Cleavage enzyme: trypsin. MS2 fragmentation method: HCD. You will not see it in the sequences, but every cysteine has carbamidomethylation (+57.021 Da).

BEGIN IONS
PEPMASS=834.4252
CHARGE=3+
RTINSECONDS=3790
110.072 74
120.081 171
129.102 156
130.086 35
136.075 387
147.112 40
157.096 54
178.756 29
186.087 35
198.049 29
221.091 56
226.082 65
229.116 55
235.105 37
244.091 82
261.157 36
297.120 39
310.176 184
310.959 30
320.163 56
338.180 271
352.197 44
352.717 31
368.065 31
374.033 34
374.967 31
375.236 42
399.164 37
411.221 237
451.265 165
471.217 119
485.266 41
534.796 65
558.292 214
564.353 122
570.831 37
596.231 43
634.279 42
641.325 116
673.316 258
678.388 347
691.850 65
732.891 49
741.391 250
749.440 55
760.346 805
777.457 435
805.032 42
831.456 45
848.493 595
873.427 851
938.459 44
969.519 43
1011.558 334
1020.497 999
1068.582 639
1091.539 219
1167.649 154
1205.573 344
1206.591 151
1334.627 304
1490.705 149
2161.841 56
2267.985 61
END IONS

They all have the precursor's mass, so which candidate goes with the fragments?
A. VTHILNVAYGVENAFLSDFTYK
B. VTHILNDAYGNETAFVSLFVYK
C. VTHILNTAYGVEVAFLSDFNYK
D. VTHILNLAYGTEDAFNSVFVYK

A, sequence VTHILNVAYGVENAFLSDFTYK.

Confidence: 99%
Annotation: 147.112 [y1] | 310.176 [y2] | 411.221 [y3] | 558.292 [y4] | 673.316 [y5] | 760.346 [y6] | 873.427 [y7] | 1020.497 [y8] | 1091.539 [y9] | 1205.573 [y10] | 1334.627 [y11] | 1490.705 [y13] | 338.180 [b3] | 451.265 [b4] | 564.353 [b5] | 678.388 [b6] | 777.457 [b7] | 848.493 [b8] | 1011.558 [b9] | 1068.582 [b10] | 534.796 [b10^2] | 1167.649 [b11] | 741.391 [b14^2] | 129.102 [y1-H2O] | 130.086 [y1-NH3] | 831.456 [b8-NH3] | 157.096 [internal-GV] | 186.087 [internal-NA] | 221.091 [internal-YG] | 226.082 [internal-EN-H2O] | 229.116 [internal-VE] | 235.105 [internal-AY] | 244.091 [internal-EN] | 261.157 [internal-FL] | 352.197 [internal-THI] | 110.072 [imm. H] | 120.081 [imm. F] | 136.075 [imm. Y]